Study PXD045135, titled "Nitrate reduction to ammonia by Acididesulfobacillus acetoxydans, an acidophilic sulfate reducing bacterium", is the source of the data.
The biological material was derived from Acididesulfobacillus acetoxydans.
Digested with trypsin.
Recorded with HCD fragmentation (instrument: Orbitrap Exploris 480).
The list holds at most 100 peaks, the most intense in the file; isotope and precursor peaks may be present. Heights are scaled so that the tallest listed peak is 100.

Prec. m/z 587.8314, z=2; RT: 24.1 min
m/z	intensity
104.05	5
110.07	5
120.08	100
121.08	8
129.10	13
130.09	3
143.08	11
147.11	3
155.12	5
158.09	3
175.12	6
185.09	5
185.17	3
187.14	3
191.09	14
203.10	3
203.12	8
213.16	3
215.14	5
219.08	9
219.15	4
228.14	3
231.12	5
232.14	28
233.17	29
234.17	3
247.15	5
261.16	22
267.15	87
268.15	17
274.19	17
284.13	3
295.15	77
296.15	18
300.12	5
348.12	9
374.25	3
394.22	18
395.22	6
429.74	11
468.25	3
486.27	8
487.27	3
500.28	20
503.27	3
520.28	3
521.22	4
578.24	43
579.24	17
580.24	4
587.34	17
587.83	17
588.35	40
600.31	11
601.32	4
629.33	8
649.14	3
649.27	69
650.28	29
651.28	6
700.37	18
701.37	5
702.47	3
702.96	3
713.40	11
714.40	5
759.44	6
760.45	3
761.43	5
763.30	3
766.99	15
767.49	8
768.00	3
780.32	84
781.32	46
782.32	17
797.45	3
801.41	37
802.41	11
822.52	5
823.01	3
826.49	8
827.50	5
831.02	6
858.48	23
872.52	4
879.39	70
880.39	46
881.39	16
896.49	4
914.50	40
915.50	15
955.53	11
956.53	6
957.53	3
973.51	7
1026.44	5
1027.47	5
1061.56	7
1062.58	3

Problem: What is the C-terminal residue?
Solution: Arginine, i.e. R.

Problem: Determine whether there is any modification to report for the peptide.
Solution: No, none.

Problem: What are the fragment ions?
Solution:
120.08,Imm-F
914.50,y8
801.41,y7
233.17,a2
261.16,b2
500.28,y4
700.37,y6
587.83,prec++
274.19,y2
915.50,y8 isotope
802.41,y7 isotope
629.33,y5
121.08,Imm-F isotope
1061.56,y9
701.37,y6 isotope
896.49,y8-H2O
158.09,y1-NH3
234.17,a2 isotope
374.25,b3

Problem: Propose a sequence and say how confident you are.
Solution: IFLTAEPEVR
P(correct): 99%
Other candidates: none close
Apparently also in the isolation window: SMELLNPDVR [z=2] - b2 219.08, b3 348.12, y4 486.27, y5 600.31, y6 713.40, y7 826.49, y8 955.53